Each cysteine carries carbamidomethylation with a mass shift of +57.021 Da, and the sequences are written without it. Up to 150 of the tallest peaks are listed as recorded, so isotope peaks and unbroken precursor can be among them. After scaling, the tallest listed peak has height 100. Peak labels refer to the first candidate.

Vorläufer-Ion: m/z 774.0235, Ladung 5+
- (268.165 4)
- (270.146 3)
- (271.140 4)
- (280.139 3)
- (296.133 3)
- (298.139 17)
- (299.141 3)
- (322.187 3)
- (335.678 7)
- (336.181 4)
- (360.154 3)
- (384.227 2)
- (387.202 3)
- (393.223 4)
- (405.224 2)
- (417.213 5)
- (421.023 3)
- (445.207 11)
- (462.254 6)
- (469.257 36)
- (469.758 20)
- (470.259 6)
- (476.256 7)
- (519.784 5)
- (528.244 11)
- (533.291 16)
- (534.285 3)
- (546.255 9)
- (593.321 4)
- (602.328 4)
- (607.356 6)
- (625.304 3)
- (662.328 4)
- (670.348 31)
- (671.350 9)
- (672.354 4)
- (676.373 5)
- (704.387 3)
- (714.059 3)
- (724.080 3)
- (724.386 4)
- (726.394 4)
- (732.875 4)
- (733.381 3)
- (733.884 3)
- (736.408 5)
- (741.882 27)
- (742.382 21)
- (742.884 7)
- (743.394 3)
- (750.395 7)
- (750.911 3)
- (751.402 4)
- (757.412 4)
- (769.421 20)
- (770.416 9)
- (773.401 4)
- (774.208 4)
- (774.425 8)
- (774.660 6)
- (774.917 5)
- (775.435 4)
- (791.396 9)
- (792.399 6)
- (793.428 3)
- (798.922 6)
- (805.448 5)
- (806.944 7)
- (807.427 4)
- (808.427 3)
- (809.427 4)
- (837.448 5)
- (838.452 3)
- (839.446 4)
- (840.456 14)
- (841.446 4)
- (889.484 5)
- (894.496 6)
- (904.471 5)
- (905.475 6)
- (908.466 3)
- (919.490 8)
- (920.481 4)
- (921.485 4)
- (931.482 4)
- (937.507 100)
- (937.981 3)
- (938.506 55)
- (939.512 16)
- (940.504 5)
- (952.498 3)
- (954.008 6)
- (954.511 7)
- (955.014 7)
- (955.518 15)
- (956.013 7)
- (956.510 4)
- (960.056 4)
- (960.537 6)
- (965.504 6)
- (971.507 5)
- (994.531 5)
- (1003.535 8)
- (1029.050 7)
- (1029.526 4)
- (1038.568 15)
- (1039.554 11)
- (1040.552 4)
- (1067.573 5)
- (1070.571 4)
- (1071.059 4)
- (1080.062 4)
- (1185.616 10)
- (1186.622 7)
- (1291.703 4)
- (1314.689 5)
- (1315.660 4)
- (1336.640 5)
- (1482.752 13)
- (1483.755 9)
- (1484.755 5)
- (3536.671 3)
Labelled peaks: y9 at 937.507, y9 isotope at 938.506, y9++ at 469.257, y6 at 670.348, y14++ at 741.882, y14++ isotope at 742.382, y7 at 769.421, y9++ isotope at 469.758, int PAE at 298.139, y9 2nd isotope at 939.512, y5 at 533.291, b8 at 955.518, y10 at 1038.568, y8 at 840.456, y14 at 1482.752, int PAEF at 445.207, y11 at 1185.616, int PAEFT at 546.255, y14 isotope at 1483.755, y6 isotope at 671.350, y9-H2O at 919.490, y11 isotope at 1186.622, y6++ at 335.678, y14++ 2nd isotope at 742.884, y4 at 462.254, b24+++ at 894.496, y9++ 2nd isotope at 470.259, y25+++ at 904.471, b19++ at 1067.573, y10++ at 519.784, b15++ at 889.484, y14 2nd isotope at 1484.755, y23+++ at 805.448, y19++ at 994.531, int FTPA at 417.213, y9-NH3 isotope at 921.485, b16-NH3++ at 931.482, int PAV at 268.165, y9-NH3 at 920.481, y14-H2O++ at 732.875, y11++ at 593.321, int LAAH at 393.223, y6++ isotope at 336.181, y6 2nd isotope at 672.354, int AAH at 280.139, y18++ at 937.981, int CLL at 387.202, int TPA at 270.146, y14-H2O++ isotope at 733.381, int AHL at 322.187, y14-H2O++ 2nd isotope at 733.884, int PAE isotope at 299.141, int HAS at 296.133, int PAVH at 405.224
Candidate peptides:
1. (ac)-VDPVNFKLLSHCLLVTLAAHLPAEFTPAVHASLDK (confidence 70%)
2. VDPVNFK(ac)LLSHCLLVTLAAHLPAEFTPAVHASLDK (confidence 15%)
The peaks do not settle the modification site.
Measured neutral mass: 3865.081 Da

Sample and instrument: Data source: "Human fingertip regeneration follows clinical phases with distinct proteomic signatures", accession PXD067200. The sample was obtained from Homo sapiens. Human fingertip amputations were treated with a silicone finger cap with a reservoir from which wound fluid was collected at regular intervals during regeneration. Wound fluid proteomes were profiled by gel-based LC-MS/MS to characterize four clinically defined regeneration phases (coagulation, hypergranulation, proliferation, epithelialization). Each wound fluid sample was separated on a gel and cut into several regions that were measured separately. Sample conditions: material: wound fluid; clinical group: fingertip amputation wound; treatment: silicone finger cap. Protein cleavage by trypsin. Mass spectrometer: Q Exactive HF.